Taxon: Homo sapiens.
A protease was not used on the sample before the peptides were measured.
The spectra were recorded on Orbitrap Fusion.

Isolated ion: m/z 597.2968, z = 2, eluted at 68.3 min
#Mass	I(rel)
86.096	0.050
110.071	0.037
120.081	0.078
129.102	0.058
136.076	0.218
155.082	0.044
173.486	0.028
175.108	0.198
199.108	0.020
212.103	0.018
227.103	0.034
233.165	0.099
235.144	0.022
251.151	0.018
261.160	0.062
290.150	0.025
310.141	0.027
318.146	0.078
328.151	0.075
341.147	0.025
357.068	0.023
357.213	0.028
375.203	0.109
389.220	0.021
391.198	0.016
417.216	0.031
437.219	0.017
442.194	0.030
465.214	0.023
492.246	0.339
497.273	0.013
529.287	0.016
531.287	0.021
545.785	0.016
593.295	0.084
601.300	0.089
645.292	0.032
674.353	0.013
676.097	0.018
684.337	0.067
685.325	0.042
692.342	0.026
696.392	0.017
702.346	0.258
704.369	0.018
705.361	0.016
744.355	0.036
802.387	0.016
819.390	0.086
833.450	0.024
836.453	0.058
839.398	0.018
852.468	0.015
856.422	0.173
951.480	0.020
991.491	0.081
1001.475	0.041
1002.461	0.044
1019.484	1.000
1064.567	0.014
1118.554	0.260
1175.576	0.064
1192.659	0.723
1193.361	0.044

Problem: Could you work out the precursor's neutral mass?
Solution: Computed: 1192.579 Da. Method: (m/z − 1.00728) × 2.

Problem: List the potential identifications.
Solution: FINPETPGYVG
Assignment confidence: high, 99%

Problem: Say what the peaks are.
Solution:
86.096	immonium L/I
120.081	immonium F
136.076	immonium Y
155.082	int PG
175.108	y2
199.108	int TP
212.103	int NP
227.103	int PE
233.165	a2
261.160	b2
310.141	int PET-H2O
318.146	int PGY
328.151	int PET
341.147	int NPE
375.203	b3
417.216	int PGYV
442.194	int NPET
492.246	y5
593.295	y6
601.300	b5
645.292	int PETPGY
674.353	a6
684.337	b6-H2O
685.325	b6-NH3
702.346	b6
819.390	y8
839.398	b8-NH3
856.422	b8
991.491	a9
1001.475	b9-H2O
1002.461	b9-NH3
1019.484	b9
1118.554	b10

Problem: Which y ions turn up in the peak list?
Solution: y2, y5, y6 and y8.

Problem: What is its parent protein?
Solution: Septin-2 (SEPTIN2, Q15019), residues 9 to 19.

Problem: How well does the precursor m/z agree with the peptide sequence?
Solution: The calculated value is m/z 597.2955, and the resulting error is +2.2 ppm.